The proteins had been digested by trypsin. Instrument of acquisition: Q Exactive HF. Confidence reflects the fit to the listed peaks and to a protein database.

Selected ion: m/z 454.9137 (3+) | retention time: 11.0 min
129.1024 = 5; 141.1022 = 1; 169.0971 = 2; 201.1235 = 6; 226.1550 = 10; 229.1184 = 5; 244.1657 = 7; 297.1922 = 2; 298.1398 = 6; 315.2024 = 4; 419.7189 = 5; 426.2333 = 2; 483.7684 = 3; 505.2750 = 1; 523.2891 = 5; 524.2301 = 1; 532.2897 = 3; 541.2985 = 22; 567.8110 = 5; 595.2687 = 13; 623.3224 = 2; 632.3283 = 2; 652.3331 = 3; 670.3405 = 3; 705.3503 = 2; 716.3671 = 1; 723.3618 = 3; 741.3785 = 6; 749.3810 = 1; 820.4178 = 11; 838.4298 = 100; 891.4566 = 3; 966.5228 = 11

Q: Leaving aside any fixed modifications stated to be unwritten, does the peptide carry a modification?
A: No modifications to list.

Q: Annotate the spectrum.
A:
129.1024	y1-H2O
141.1022	int(AP-CO)
169.0971	int(AP)
201.1235	a2
226.1550	y2-H2O
229.1184	b2
244.1657	y2
297.1922	y3-H2O
298.1398	int(EAP)
315.2024	y3
419.7189	y8^2
426.2333	y4-H2O
483.7684	y9^2
523.2891	y5-H2O
532.2897	y10^2
541.2985	y5
567.8110	y11^2
595.2687	int(PAEPEA)
623.3224	y12-H2O^2
632.3283	y12^2
652.3331	y6-H2O
670.3405	y6
723.3618	y7-H2O
741.3785	y7
820.4178	y8-H2O
838.4298	y8
966.5228	y9

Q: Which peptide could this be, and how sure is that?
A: VEAPKPAEPEAPK
Match confidence: 0.99

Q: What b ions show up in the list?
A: b2.

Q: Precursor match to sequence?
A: m/z (calc) = 454.9136; error = +0.1 ppm.

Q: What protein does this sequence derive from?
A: Hyaluronan/mRNA-binding protein domain-containing protein (PPAR00522_LOCUS22063, A0A7S0YTE5, Polytomella parva), residues 32 to 44.